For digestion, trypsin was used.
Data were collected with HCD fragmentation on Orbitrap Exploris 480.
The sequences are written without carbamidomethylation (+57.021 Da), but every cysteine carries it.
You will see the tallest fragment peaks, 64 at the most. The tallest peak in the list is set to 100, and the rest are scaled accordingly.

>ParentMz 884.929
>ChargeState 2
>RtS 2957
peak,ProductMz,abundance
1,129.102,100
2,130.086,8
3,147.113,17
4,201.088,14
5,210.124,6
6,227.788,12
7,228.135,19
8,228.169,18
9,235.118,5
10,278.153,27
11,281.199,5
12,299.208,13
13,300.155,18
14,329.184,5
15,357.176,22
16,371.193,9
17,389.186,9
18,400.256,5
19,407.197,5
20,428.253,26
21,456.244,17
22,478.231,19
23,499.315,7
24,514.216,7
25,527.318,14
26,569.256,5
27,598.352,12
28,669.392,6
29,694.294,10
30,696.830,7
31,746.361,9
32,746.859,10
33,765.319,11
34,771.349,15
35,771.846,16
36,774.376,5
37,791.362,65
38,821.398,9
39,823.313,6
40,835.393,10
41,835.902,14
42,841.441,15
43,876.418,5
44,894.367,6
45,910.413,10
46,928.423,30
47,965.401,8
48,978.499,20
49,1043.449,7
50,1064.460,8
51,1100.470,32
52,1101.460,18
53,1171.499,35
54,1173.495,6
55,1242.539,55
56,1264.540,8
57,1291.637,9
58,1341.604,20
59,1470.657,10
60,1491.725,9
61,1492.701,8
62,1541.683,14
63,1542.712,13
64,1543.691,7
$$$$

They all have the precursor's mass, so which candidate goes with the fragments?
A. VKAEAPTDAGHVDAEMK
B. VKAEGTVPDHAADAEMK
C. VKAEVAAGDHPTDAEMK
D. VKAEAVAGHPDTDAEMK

C: VKAEVAAGDHPTDAEMK. Tally of matched b and y ions: 15 for A, 15 for B, 27 for C and 21 for D.

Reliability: 99%
What each peak is:
129.102	y1-H2O
791.362	y7
1242.539	y12
1171.499	y11
1100.470	y10
928.423	y8
278.153	y2
428.253	b4
978.499	b10
1341.604	y13
478.231	y4
300.155	int. AEV
228.169	b2
147.113	y1
771.846	y15 2+ M+1
771.349	y15 2+
841.441	b9
201.088	int. AE
1541.683	y15
527.318	b5
835.902	y16 2+ M+1
299.208	b3
598.352	b6
1470.657	y14
835.393	y16 2+
910.413	y8-H2O
746.859	b15 2+ M+1
694.294	y6
746.361	b15 2+
1491.725	b15
371.193	int. AEVA
389.186	y3-H2O
1291.637	b13
130.086	y1-NH3
514.216	int. PTDAE
1043.449	y9
669.392	b7
407.197	y3
876.418	p-NH3 2+
281.199	b3-H2O
329.184	int. KAE
235.118	int. HP
400.256	a4